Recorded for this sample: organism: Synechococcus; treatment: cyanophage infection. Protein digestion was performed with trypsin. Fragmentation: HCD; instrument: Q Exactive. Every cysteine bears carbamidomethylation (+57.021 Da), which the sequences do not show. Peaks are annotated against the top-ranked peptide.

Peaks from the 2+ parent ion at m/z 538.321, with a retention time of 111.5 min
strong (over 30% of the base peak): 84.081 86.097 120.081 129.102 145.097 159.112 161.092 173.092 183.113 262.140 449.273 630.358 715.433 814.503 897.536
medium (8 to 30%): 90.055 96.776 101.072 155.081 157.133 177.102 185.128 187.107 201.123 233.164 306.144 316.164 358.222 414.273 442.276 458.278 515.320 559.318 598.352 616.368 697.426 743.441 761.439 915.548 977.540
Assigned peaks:
84.08  Imm-K-17
90.06  y1
145.10  internal TA-28
155.08  internal TA-18
159.11  internal SV-28
161.09  y2
173.09  internal TA
183.11  internal VT-18
187.11  internal SV
201.12  internal VT
262.14  y3
358.22  b7^2+
414.27  b4
449.27  b9-18^2+
458.28  b9^2+
515.32  b5
598.35  b6-18
616.37  b6
697.43  b7-18
715.43  b7
761.44  y8
814.50  b8
897.54  b9-18
915.55  b9
Possible sequences:
1. KSVVTTVVTAA (high, 99%)
PTMs: none
Intensity explained: 69%
Bonds covered: 8 of 10
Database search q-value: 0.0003
Measured neutral mass: 1074.627 Da